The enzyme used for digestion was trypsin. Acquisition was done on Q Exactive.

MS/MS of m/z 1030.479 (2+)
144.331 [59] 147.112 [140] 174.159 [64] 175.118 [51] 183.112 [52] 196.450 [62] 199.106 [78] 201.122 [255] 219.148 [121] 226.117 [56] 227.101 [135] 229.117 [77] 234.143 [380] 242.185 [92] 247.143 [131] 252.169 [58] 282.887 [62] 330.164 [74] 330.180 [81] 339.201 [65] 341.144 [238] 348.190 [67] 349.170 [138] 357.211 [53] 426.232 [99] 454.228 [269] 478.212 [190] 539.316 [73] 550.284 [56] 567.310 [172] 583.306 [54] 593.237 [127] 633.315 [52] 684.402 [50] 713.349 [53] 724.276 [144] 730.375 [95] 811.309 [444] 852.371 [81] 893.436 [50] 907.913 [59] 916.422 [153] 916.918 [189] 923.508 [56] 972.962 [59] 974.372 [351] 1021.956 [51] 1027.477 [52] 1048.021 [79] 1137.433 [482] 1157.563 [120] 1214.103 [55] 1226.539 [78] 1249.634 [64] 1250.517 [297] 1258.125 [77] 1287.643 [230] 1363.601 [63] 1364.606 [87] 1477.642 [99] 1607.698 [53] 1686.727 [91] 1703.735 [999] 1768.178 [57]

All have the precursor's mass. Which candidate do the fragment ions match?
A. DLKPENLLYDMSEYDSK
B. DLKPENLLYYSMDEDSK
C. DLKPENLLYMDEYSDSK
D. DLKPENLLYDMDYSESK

(B)
Count the b and y ions that match: 16 for A, 21 for B, 16 for C and 15 for D.

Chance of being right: 0.99
Fragment ions:
147.11 y1
199.11 PE-28 internal
201.12 a2
227.10 PE internal
229.12 b2
234.14 y2
242.19 LK internal
339.20 b3-18
341.14 PEN internal
349.17 y3
357.21 b3
454.23 PENL internal
478.21 y4
567.31 PENLL internal
583.31 b5
593.24 y5
724.28 y6
730.38 PENLLY internal
811.31 y7
852.37 y14^2+
907.91 y15-17^2+
916.42 y15^2+
916.92 y15^2+ iso1
923.51 b8
972.96 y16^2+
974.37 y8
1021.96 parent-17^2+
1137.43 y9
1249.63 b10
1250.52 y10
1363.60 y11
1364.61 y11 iso1
1477.64 y12
1703.74 y14